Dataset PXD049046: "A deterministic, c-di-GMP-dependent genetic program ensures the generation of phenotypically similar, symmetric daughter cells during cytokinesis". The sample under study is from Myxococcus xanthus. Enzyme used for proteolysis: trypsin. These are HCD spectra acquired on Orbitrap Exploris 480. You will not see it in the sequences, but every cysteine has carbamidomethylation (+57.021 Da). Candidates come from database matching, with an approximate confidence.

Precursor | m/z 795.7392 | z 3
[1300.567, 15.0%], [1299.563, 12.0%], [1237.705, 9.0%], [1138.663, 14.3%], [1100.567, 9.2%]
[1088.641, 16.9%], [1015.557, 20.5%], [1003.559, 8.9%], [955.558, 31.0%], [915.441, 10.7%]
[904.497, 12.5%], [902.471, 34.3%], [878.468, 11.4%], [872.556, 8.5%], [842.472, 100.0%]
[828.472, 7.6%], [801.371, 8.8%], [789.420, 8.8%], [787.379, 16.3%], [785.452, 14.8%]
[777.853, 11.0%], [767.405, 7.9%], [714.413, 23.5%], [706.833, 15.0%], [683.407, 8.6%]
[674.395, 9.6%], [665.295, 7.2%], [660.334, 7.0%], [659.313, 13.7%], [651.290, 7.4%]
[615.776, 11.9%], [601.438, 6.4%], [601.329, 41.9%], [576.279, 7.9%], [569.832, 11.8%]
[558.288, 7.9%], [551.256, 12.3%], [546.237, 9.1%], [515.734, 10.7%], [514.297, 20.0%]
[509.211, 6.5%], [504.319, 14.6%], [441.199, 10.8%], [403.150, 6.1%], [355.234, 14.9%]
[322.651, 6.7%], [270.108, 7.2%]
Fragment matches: y4 = 514.30, y5 +S = 601.33, y6 +L = 714.41, y7 +A = 785.45, y8 +G = 842.47, y9 +L = 955.56, b5 = 546.24, b6 +L = 659.31, b7 +Q = 787.38, b9 +GA = 915.44, y11-NH3 = 1138.66, y11-NH3(2+) = 569.83, b13-H2O = 1299.56, b13-NH3 = 1300.57
Best match: M(ox)AQAQLQGADAESLLGALSPLER
Chance of being right: 0.90
Competing matches: n/a
Theoretical neutral mass: 2384.2006 Da; Explained intensity: 49%; Bond coverage: 10 of 22; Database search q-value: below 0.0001; Measured neutral mass: 2384.196 Da
Looks chimeric with: LLQVHEALLAPLFK (2+, m/z 796.48): b3 = 355.23, y4 = 504.32, y8 = 872.56, b10 = 1088.64